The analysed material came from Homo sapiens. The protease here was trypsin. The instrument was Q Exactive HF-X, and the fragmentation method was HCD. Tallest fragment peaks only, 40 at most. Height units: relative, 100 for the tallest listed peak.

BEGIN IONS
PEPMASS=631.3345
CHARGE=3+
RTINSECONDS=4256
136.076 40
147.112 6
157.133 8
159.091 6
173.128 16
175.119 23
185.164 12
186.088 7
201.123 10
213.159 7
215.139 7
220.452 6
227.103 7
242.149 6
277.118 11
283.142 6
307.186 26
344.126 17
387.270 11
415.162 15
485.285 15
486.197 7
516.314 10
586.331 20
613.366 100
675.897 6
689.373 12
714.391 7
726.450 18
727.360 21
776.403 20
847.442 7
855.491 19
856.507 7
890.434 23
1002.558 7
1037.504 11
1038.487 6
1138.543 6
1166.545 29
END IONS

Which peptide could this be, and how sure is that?
LQREAEYFELPELVR
Confidence in the match: secure

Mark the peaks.
613.366	y5
136.076	imm. Y
1166.545	b9
307.186	y5²⁺
890.434	b7
175.119	y1
855.491	y7
726.450	y6
185.164	internal-LV-CO
277.118	internal-FE
1037.504	b8
387.270	y3
516.314	y4
213.159	internal-LV
227.103	internal-PE
1002.558	y8
1138.543	a9
242.149	b2

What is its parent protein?
BTB/POZ domain-containing protein KCTD12 (KCTD12, Q96CX2), residues 113 to 127.

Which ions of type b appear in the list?
b2, b7, b8 and b9.